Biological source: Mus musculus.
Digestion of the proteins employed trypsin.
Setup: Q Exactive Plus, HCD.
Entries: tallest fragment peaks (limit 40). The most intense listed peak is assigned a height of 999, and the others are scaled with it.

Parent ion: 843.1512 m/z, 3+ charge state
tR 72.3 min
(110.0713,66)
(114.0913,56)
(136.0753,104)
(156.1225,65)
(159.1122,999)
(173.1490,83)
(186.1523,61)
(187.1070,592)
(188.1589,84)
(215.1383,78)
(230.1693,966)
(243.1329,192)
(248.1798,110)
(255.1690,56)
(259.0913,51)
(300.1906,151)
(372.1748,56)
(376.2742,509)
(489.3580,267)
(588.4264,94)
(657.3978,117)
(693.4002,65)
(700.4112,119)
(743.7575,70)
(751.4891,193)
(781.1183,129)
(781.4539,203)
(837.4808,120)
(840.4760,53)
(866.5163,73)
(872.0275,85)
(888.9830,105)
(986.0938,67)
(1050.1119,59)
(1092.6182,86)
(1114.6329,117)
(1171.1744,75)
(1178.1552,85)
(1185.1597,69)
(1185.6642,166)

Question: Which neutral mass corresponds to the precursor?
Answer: 2526.432 Da, i.e. (m/z − 1.00728) × 3.

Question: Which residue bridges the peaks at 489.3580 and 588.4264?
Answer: Observed difference: 99.0684. Matching residue: valine (V). Residue mass: 99.0684.

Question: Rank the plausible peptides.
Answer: {"SVIEENIK[TMT6plex]YISRDYVLK[TMT6plex]": "firm, 99%"}

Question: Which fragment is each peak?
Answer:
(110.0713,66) unassigned
(114.0913,56) unassigned
(136.0753,104) immonium Y
(156.1225,65) unassigned
(159.1122,999) a2+
(173.1490,83) unassigned
(186.1523,61) unassigned
(187.1070,592) b2+
(188.1589,84) unassigned
(215.1383,78) int IE-CO
(230.1693,966) intact tag
(243.1329,192) int IE
(248.1798,110) unassigned
(255.1690,56) unassigned
(259.0913,51) int EE
(300.1906,151) b3+
(372.1748,56) int IEE
(376.2742,509) y1+
(489.3580,267) y2+
(588.4264,94) y3+
(657.3978,117) unassigned
(693.4002,65) y9++
(700.4112,119) unassigned
(743.7575,70) unassigned
(751.4891,193) y4+
(781.1183,129) y15+++
(781.4539,203) y15+++ M+1
(837.4808,120) prec-NH3+++
(840.4760,53) unassigned
(866.5163,73) y5+
(872.0275,85) y10++
(888.9830,105) b13++
(986.0938,67) unassigned
(1050.1119,59) y13++
(1092.6182,86) y7-NH3+
(1114.6329,117) y14++
(1171.1744,75) y15++
(1178.1552,85) unassigned
(1185.1597,69) unassigned
(1185.6642,166) unassigned